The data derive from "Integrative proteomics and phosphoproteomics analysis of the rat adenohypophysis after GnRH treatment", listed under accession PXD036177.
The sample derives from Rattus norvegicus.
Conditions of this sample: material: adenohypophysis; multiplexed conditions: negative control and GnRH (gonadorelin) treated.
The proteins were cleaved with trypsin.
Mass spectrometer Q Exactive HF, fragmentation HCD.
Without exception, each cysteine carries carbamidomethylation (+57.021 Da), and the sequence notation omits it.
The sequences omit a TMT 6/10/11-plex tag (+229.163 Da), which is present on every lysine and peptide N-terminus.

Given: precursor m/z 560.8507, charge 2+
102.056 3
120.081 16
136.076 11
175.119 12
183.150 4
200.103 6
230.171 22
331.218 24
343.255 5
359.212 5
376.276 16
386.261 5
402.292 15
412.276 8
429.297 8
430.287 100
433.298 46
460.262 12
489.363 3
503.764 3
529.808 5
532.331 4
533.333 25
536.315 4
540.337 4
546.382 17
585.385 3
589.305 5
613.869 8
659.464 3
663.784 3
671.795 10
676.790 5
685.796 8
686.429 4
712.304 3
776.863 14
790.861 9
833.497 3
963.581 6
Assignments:
m/z 175.12: y1
m/z 536.32: y4
m/z 343.26: b1
m/z 585.39: b3
m/z 686.43: b4
m/z 833.50: b5
m/z 102.06: immonium E
m/z 120.08: immonium F
m/z 230.17: whole tag
Possible identities:
1. LLETFLR (90%)
Modifications: only the fixed ones
Chemical formula: C50[13C]4H90N11[15N]O13
Precursor error: +1.2 ppm
Explained intensity: 15%
Bond coverage: 5 of 6
Neutral mass: 1119.687 Da
Order taken from the database: L2-E3